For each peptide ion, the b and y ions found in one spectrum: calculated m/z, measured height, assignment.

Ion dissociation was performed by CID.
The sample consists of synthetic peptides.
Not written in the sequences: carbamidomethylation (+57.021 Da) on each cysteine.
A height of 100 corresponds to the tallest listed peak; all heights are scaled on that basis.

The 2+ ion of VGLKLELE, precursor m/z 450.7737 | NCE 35
148.060 = 22 y1
157.097 = 13 b2
261.145 = 15 y2
270.181 = 7 b3
320.705 = 11 b6++
372.729 = 67 y6++
377.247 = 19 b7++
390.187 = 7 y3
398.276 = 13 b4
401.239 = 27 y7++
503.271 = 8 y4
511.360 = 3 b5
631.366 = 17 y5
640.403 = 26 b6
744.450 = 24 y6
753.487 = 100 b7
801.472 = 19 y7

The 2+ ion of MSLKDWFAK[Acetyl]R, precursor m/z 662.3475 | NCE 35
219.080 = 2 b2
332.164 = 3 b3
345.224 = 5 y2
416.262 = 13 y3
460.259 = 5 b4
496.769 = 26 y7++
553.311 = 36 y8++
563.330 = 26 y4
575.286 = 23 b5
596.827 = 22 y9++
749.409 = 57 y5
761.365 = 8 b6
864.436 = 100 y6
908.433 = 6 b7
979.471 = 3 b8
992.531 = 19 y7
1105.615 = 5 y8
1149.576 = 6 b9
1192.647 = 3 y9

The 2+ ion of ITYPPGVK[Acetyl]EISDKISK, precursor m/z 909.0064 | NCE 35
475.255 = 3 b4
623.356 = 1 y11++
671.848 = 2 b12++
677.383 = 2 y6
720.409 = 100 y13++
728.398 = 2 b7
790.467 = 2 y7
792.438 = 1 b14++
801.940 = 24 y14++
835.954 = 2 b15++
852.464 = 3 y15++
1089.615 = 3 y9
1245.705 = 1 y11
1342.758 = 6 y12
1439.810 = 5 y13
1583.868 = 1 b14

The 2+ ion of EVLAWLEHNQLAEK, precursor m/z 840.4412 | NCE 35
276.155 = 8 y2
342.202 = 12 b3
347.193 = 15 y3
413.239 = 10 b4
460.277 = 15 y4
484.743 = 4 y8++
541.285 = 4 y9++
546.777 = 2 b9++
588.335 = 11 y5
599.319 = 16 b5
610.807 = 7 b10++
634.325 = 47 y10++
667.349 = 14 b11++
669.844 = 61 y11++
702.378 = 52 y6
712.403 = 20 b6
726.386 = 77 y12++
767.388 = 5 b13++
775.920 = 9 y13++
968.480 = 100 y8
978.504 = 23 b8
1081.564 = 100 y9
1092.547 = 10 b9
1220.606 = 23 b10
1267.643 = 54 y10
1333.690 = 29 b11
1338.680 = 17 y11
1404.727 = 25 b12
1451.764 = 5 y12
1533.770 = 28 b13

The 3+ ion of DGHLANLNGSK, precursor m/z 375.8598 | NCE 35
173.056 = 100 b2
203.108 = 5 y4++
234.145 = 16 y2
247.622 = 5 b5++
259.650 = 11 y5++
291.166 = 58 y3
304.643 = 21 b6++
316.672 = 11 y6++
361.185 = 53 b7++
405.209 = 79 y4
418.206 = 21 b8++
494.236 = 11 b5
518.293 = 16 y5
608.279 = 26 b6
721.363 = 5 b7

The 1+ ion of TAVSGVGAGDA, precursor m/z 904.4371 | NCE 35
390.162 = 4 y5
416.214 = 2 b5
515.282 = 15 b6
546.252 = 5 y7
572.304 = 7 b7
633.284 = 13 y8
643.341 = 36 b8
700.362 = 4 b9
732.352 = 5 y9
815.389 = 100 b10

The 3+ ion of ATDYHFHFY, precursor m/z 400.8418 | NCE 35
173.092 = 9 b2
182.081 = 5 y1
288.119 = 2 b3
329.150 = 6 y2
375.672 = 2 y5++
436.688 = 5 b7++
457.203 = 20 y6++
466.208 = 2 y3
510.222 = 13 b8++
514.717 = 91 y7++
565.241 = 100 y8++
613.277 = 2 y4

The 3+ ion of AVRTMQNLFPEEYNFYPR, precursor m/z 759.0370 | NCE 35
272.172 = 7 y2
327.214 = 2 b3
401.205 = 19 b7++
428.262 = 1 b4
435.235 = 16 y3
457.747 = 15 b8++
494.730 = 2 y7++
531.282 = 32 b9++
559.302 = 2 b5
579.808 = 3 b10++
582.303 = 7 y4
607.777 = 100 y9++
644.329 = 4 b11++
681.312 = 21 y10++
687.361 = 5 b6
696.346 = 9 y5
708.851 = 10 b12++
737.854 = 14 y11++
790.382 = 5 b13++
794.875 = 1 y12++
801.404 = 4 b7
847.404 = 10 b14++
859.410 = 9 y6
914.488 = 18 b8
920.938 = 26 b15++
924.425 = 2 y14++
974.949 = 2 y15++
988.452 = 7 y7
1002.470 = 31 b16++
1050.996 = 2 b17++
1061.556 = 48 b9
1102.533 = 1 y17++
1117.495 = 17 y8
1214.548 = 55 y9
1287.651 = 1 b11
1361.616 = 4 y10

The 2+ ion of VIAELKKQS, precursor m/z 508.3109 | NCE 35
213.160 = 30 b2
234.108 = 6 y2
245.653 = 2 y4++
284.197 = 8 b3
302.195 = 2 y5++
362.203 = 14 y3
366.716 = 2 y6++
391.760 = 3 b7++
402.235 = 98 y7++
413.239 = 19 b4
455.790 = 21 b8++
458.777 = 58 y8++
490.298 = 43 y4
526.324 = 7 b5
603.382 = 23 y5
654.419 = 4 b6
732.425 = 17 y6
782.513 = 18 b7
803.462 = 100 y7

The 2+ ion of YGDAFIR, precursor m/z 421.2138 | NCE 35
175.119 = 12 y1
221.092 = 48 b2
288.203 = 23 y2
336.119 = 42 b3
407.156 = 27 b4
435.271 = 59 y3
506.309 = 45 y4
554.225 = 9 b5
621.336 = 100 y5
667.309 = 7 b6
678.357 = 67 y6